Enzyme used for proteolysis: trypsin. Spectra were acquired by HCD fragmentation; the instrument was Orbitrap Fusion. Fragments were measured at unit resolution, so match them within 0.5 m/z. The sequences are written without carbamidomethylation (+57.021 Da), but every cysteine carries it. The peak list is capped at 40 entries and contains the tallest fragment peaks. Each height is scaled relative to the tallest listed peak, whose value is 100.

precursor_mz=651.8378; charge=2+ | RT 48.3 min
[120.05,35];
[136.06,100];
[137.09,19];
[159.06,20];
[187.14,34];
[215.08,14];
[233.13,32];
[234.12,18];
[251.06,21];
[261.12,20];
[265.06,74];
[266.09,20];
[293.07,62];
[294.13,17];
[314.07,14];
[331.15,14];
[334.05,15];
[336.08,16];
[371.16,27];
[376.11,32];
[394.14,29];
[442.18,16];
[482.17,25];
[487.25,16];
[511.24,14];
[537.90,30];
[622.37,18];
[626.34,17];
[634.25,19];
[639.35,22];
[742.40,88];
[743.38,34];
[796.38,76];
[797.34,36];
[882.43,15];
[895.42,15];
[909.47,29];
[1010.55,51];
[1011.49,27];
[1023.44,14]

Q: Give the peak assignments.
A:
- 511.24: y4
- 626.34: y5
- 796.38: y7
- 909.47: y8
- 1010.55: y9
- 293.07: b2
- 394.14: b3
- 376.11: b3-H2O
- 265.06: a2
- 797.34: y7 iso1
- 1011.49: y9 iso1

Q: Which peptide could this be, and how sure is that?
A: YETLGLDDLQK[Label:13C(6)15N(2)] 99%

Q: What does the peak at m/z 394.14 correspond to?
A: Ion b3 is the peak at m/z 394.14: the first 3 residues (YET), charge 1+.

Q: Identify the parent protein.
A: ISWI chromatin-remodeling complex ATPase ISW1 (ISW1, P38144), residues 726 to 736.